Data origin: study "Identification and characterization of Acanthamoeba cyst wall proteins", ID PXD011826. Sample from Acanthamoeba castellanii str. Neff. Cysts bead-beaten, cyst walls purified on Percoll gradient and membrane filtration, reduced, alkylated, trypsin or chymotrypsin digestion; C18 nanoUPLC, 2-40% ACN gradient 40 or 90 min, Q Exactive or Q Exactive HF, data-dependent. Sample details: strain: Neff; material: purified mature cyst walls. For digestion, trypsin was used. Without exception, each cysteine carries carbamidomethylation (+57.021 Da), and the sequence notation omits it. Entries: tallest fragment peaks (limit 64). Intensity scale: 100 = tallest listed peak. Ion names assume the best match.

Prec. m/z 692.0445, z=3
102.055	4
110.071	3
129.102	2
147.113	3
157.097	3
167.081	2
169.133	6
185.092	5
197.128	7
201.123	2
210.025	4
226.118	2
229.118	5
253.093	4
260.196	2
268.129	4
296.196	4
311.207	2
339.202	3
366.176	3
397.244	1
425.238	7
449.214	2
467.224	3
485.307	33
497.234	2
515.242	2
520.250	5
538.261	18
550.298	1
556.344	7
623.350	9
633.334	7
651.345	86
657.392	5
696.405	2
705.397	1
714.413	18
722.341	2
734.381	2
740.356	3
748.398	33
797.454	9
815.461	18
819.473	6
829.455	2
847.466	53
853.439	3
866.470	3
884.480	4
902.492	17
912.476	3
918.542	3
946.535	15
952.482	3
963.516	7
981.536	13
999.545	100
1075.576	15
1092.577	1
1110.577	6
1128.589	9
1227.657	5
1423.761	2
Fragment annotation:
y1 147.113
y2 260.196
y5 485.307
y6 556.344
y7 657.392
y8 714.413
y9 815.461
y10 902.492
y11 999.545
y12 1128.589
y13 1227.657
b2 253.093
b3 366.176
b4 467.224
b5 538.261
b6 651.345
b7 748.398
b8 847.466
b9 946.535
b10 1075.576
y1-18 129.102
y8-18 696.405
y9-18 797.454
y10-18 884.480
y11-18 981.536
y12-18 1110.577
b4-18 449.214
b5-18 520.250
b6-18 633.334
b8-18 829.455
a6 623.350
a8 819.473
a9 918.542
internal PS-28 157.097
internal PS-18 167.081
internal PV-28 169.133
internal PS 185.092
internal PV 197.128
internal DL-28 201.123
internal APG 226.118
internal DL 229.118
internal PVV 296.196
internal PGAI 339.202
internal PVVE 425.238
internal PSTGTA 515.242
immonium E 102.055
immonium H 110.071
Top candidate: HDLTALPVVEPSTGTAPGAIK
Confidence: high
Chemical formula: C92H152N24O30; Theoretical neutral mass: 2073.1106 Da; Explained intensity: 93%; Bonds covered: 17 of 20; Protein: CBS domain containing protein (ACA1_077280, L8GM13); Position in protein: 33-53; Organism: Acanthamoeba castellanii; Observed mass: 2073.112 Da; Order not fixed by the main ion series: H1-D2, P17-A19